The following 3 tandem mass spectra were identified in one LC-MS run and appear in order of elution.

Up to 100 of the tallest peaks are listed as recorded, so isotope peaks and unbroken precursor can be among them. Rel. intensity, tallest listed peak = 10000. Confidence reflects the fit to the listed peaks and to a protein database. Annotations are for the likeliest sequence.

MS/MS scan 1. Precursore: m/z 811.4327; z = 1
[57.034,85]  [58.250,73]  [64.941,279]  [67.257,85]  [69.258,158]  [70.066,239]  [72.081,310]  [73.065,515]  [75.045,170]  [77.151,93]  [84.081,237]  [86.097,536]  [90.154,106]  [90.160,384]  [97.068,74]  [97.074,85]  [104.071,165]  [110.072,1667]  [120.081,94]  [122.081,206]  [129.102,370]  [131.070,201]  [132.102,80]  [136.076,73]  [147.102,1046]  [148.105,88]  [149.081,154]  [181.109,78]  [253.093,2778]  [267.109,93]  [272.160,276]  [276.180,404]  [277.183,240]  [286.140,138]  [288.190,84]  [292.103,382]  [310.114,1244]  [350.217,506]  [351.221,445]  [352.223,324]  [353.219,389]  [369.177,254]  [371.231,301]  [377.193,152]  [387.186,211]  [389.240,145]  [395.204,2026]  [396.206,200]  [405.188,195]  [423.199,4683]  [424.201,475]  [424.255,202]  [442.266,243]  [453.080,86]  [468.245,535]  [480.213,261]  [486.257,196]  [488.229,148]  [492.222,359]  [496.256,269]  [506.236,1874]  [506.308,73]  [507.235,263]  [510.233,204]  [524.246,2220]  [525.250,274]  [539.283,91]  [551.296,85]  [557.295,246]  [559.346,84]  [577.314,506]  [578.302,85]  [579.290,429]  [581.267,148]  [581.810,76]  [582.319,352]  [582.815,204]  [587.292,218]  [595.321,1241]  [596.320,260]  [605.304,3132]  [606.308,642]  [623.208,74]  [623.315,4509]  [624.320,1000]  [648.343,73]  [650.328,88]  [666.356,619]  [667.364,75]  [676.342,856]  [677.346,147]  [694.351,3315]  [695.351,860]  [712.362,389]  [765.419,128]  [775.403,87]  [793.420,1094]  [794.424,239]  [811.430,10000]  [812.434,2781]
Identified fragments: 288.190 is y3, 389.240 is y4, 559.346 is y6, 253.093 is b2, 310.114 is b3, 423.199 is b4, 524.246 is b5, 623.315 is b6, 694.351 is b7, 371.231 is y4-H2O, 405.188 is b4-H2O, 506.236 is b5-H2O, 605.304 is b6-H2O, 676.342 is b7-H2O, 395.204 is a4, 595.321 is a6, 666.356 is a7, 793.420 is p-H2O, 811.430 is p, 272.160 is int. GIT, 286.140 is int. DGI, 387.186 is int. DGIT, 72.081 is Imm-V, 86.097 is Imm-L/I, 110.072 is Imm-H, 396.206 is a4 iso1, 424.201 is b4 iso1, 507.235 is b5-H2O iso1, 525.250 is b5 iso1, 596.320 is a6 iso1, 606.308 is b6-H2O iso1, 624.320 is b6 iso1, 667.364 is a7 iso1, 677.346 is b7-H2O iso1, 695.351 is b7 iso1, 794.424 is p-H2O iso1, 812.434 is p iso1
Leading candidate: HDGITVAV [almost certain]
Formula: C35H58N10O12
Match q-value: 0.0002

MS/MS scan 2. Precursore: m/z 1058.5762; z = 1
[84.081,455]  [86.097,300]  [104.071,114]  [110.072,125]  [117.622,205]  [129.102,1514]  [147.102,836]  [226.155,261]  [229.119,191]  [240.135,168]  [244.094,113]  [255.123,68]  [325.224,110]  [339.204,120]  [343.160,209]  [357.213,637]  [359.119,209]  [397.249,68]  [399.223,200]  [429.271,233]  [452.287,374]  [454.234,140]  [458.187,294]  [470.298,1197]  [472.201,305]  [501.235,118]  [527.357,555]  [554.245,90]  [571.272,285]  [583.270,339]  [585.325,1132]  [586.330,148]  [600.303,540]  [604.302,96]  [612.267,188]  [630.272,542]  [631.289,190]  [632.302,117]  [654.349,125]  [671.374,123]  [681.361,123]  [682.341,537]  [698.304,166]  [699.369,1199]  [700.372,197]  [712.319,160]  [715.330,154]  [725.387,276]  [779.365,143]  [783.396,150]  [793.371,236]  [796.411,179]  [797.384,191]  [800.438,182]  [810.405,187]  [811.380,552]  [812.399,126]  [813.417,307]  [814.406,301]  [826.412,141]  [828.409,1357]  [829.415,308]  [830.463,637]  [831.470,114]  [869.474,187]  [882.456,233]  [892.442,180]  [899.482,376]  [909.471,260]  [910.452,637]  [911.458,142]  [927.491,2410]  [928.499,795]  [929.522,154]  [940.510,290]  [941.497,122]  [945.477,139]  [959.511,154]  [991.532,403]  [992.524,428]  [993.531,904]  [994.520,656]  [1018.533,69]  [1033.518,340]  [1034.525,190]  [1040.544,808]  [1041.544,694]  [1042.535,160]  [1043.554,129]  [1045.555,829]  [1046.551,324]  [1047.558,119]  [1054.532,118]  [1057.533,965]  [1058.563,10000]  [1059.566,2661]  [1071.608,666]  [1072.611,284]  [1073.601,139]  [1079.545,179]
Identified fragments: 830.463 is y7, 959.511 is y8, 229.119 is b2, 357.213 is b3, 470.298 is b4, 585.325 is b5, 699.369 is b6, 828.409 is b7, 571.272 is y5-H2O, 941.497 is y8-H2O, 452.287 is b4-H2O, 681.361 is b6-H2O, 682.341 is b6-NH3, 810.405 is b7-H2O, 811.380 is b7-NH3, 909.471 is b8-H2O, 910.452 is b8-NH3, 671.374 is a6, 244.094 is int. NE, 343.160 is int. IDN, 359.119 is int. DNE, 458.187 is int. DNEV, 472.201 is int. IDNE, 84.081 is Imm-K-NH3, 86.097 is Imm-L/I, 586.330 is b5 iso1, 700.372 is b6 iso1, 829.415 is b7 iso1, 831.470 is y7 iso1, 911.458 is b8-NH3 iso1
Leading candidate: VEKIDNEVL [almost certain]
Formula: C46H79N11O17
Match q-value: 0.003

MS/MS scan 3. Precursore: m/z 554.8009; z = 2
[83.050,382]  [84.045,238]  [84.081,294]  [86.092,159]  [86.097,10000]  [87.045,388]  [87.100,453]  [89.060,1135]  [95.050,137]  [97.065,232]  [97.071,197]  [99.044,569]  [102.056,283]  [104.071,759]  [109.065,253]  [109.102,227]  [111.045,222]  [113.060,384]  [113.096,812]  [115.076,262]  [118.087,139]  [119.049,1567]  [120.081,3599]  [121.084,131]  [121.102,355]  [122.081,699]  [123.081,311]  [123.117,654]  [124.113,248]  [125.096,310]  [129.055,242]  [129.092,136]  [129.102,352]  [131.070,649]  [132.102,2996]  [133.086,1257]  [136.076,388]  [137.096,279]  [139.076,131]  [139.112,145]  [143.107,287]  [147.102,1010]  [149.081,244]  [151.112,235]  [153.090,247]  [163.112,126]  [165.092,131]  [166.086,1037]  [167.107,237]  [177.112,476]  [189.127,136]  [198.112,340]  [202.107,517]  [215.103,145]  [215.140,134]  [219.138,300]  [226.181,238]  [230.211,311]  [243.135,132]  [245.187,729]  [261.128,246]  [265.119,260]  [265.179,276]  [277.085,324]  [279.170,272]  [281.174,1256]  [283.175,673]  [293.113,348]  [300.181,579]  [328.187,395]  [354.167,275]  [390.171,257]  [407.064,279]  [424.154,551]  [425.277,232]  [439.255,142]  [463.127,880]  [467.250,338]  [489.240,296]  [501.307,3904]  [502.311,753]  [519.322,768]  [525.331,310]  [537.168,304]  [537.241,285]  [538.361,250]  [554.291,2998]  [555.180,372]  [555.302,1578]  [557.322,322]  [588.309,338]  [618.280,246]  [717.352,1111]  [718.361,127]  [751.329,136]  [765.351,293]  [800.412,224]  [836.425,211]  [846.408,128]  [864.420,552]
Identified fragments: 132.102 is y1, 245.187 is y2, 215.103 is b2, 328.187 is b3, 588.309 is b5, 717.352 is b6, 864.420 is b7, 846.408 is b7-H2O, 836.425 is a7, 390.171 is int. LM[Oxidation]E, 424.154 is int. M[Oxidation]EF, 489.240 is int. DILM[Oxidation], 537.241 is int. LM[Oxidation]EF, 84.045 is Imm-E-H2O, 86.097 is Imm-L/I, 102.056 is Imm-E, 120.081 is Imm-F, 87.100 is Imm-L/I iso1, 121.084 is Imm-F iso1, 718.361 is b6 iso1
Leading candidate: VDILM[Oxidation]EFLL [almost certain]
Formula: C52H85N9O15S
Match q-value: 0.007

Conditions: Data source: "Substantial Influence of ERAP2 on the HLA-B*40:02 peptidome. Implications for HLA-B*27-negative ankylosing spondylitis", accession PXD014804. This sample is of Homo sapiens origin. Conditions of this sample: strain: HMy2.C1R transfected with HLA-B*40:02; material: B lymphoblastoid cells; extract: HLA class I-bound peptides (W6/32 immunoaffinity, acid elution). No digest: the peptides were measured without adding a protease. Measured on Q Exactive (HCD).